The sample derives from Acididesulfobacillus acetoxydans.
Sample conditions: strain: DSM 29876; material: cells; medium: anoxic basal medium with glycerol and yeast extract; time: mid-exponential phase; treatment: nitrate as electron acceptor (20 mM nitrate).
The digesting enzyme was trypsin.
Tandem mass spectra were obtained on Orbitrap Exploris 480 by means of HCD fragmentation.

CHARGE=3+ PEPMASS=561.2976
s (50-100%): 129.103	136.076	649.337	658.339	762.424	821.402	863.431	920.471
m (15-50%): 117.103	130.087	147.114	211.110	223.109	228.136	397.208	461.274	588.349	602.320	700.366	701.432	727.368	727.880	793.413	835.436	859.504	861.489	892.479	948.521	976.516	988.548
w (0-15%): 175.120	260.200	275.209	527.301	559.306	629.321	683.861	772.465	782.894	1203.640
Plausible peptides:
  LREAGMYVIGMGEKK (0.99)
Monoisotopic mass: 1680.8691 Da
Mass error: +1.1 ppm
Intensity explained: 56%
Cleavages seen: 8 of 14
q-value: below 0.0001
Source protein: Maebl (DEACI_1944, A0A8S0WQ07)
Protein's organism: Acididesulfobacillus acetoxydans
Neutral mass: 1680.871 Da
Order taken from the database: L1-G5, G10-M11, G12-E13
Assignments: {"y1-H2O": 129.103, "y1-NH3": 130.087, "immonium Y": 136.076, "y1": 147.114, "y2": 275.209, "y4": 461.274, "b5": 527.301, "y6": 649.337, "b6": 658.339, "y7": 762.424, "b7": 821.402, "y8": 861.489, "a8": 892.479, "b8": 920.471}